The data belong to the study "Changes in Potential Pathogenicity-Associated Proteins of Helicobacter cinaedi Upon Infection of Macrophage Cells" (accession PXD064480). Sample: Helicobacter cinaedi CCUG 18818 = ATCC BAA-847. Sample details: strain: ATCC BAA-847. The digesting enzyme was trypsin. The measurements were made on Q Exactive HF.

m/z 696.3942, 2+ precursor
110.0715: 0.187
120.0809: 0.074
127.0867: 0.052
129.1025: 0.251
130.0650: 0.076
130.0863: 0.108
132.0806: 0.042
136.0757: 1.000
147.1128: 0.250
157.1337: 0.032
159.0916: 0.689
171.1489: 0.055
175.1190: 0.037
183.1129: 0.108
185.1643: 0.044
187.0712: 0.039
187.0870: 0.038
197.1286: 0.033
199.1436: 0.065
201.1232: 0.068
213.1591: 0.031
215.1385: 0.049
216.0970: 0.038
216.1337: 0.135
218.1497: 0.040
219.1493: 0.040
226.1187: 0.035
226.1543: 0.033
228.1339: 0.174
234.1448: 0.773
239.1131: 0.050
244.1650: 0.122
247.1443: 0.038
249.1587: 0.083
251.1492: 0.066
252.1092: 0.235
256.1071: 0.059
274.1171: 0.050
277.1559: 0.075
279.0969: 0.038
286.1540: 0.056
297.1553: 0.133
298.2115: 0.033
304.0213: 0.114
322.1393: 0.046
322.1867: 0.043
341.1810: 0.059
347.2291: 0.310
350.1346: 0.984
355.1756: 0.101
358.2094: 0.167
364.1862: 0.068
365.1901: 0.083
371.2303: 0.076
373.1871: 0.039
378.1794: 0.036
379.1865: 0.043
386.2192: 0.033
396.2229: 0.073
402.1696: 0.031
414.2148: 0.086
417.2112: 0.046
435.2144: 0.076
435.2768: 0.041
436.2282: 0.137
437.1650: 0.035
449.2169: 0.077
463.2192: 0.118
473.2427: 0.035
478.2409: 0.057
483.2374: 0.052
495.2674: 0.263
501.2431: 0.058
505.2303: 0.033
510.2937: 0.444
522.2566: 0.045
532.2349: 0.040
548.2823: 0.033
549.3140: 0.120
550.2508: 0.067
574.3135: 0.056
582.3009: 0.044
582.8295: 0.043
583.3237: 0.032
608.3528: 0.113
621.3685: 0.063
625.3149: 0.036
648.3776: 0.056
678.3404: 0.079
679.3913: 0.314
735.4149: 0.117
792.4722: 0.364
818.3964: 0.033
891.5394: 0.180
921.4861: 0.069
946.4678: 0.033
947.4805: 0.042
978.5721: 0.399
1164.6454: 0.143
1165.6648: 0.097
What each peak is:
imm H	110.0715
y1-18	129.1025
y1-17	130.0863
y1	147.1128
imm W	159.0916
y2-18	226.1543
b3	228.1339
y2	244.1650
internal IAI	298.2115
internal AIH	322.1867
y3-17	341.1810
internal VWS-18	355.1756
y3	358.2094
internal IHN	365.1901
internal SVIA	371.2303
internal VWS	373.1871
a4	386.2192
b4	414.2148
internal AIHN	436.2282
y4-17	478.2409
b5-18	483.2374
y4	495.2674
b5	501.2431
y10-17^2+	574.3135
b6-18	582.3009
y10^2+	582.8295
y5	608.3528
y6	679.3913
y7	792.4722
y8	891.5394
y9	978.5721
y10	1164.6454
Match: GAVWSVIAIHNPK
Confidence: 99%
PTMs: none; Elemental formula: C65H102N18O16; Error: +1.2 ppm; Share of listed intensity explained: 39%; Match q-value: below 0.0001; Protein's organism: Helicobacter cinaedi; Precursor neutral mass: 1390.774 Da